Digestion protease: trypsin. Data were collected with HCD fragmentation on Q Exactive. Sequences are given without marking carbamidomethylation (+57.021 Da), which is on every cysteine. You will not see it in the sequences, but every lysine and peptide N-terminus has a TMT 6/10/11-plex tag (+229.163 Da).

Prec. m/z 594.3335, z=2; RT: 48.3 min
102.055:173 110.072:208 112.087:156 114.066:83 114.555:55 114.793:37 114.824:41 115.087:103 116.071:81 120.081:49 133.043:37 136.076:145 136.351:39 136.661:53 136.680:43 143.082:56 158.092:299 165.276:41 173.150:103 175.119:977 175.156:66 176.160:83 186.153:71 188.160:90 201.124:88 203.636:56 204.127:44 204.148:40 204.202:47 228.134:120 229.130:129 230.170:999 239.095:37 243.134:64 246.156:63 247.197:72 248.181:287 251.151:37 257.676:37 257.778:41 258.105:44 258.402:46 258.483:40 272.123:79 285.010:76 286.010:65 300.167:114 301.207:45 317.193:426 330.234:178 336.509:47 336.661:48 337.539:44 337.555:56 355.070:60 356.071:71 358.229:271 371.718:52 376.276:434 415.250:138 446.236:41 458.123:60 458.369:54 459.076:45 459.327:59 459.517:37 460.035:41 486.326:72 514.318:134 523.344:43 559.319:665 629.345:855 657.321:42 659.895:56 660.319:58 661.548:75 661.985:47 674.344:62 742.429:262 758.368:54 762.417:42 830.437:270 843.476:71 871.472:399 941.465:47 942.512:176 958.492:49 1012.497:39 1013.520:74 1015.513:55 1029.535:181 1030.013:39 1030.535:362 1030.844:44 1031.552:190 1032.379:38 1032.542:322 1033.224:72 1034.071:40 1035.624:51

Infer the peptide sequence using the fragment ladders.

Precursor: m/z 594.3335; charge: 2+; neutral mass: 1186.652 Da.

y series, read from the C-terminus, starting from water plus a proton (19.018):
y1 175.119: +156.101 = R
y2 246.156: +71.037 = A
y3 317.193: +71.037 = A
y4 446.236: +129.043 = E
y5 559.319: +113.083 = L/I
y6 674.344: +115.025 = D
y? 830.437: +156.093 = a gap that fits R, or G + V (order open)
From the last y ion to the whole peptide (MH+): 357.22 = Q with the terminal +229.16

b series, N-terminal residue first, counted from a proton (1.007):
b1 358.229: +357.222 = Q with the terminal +229.16
b2 415.250: +57.021 = G
b3 514.318: +99.068 = V
b4 629.345: +115.027 = D
b5 742.429: +113.084 = L/I
b6 871.472: +129.043 = E
b7 942.512: +71.040 = A
(MH+ - H2O) less the final b ion: 227.14 = a gap that fits A + R, or L/I + N, or Q + V (order open)

The match is QGVDIEAAR (calculated mass 1186.651 Da). The ladders do not distinguish L from I.

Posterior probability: 0.99
Annotation: 175.12 -> y1 +R; 246.16 -> y2 +A; 317.19 -> y3 +A; 446.24 -> y4 +E; 559.32 -> y5 +I; 674.34 -> y6 +D; 830.44 -> y8 +GV; 358.23 -> b1 +Q; 415.25 -> b2 +G; 514.32 -> b3 +V; 629.35 -> b4 +D; 742.43 -> b5 +I; 871.47 -> b6 +E; 942.51 -> b7 +A; 158.09 -> y1-NH3; 229.13 -> y2-NH3; 300.17 -> y3-NH3; 657.32 -> y6-NH3; 330.23 -> a1; 486.33 -> a3; 843.48 -> a6; 115.09 -> AA-CO internal; 143.08 -> AA internal; 243.13 -> IE internal; 272.12 -> GVD internal; 102.06 -> imm(E); 112.09 -> imm(R-NH3); 230.17 -> intact tag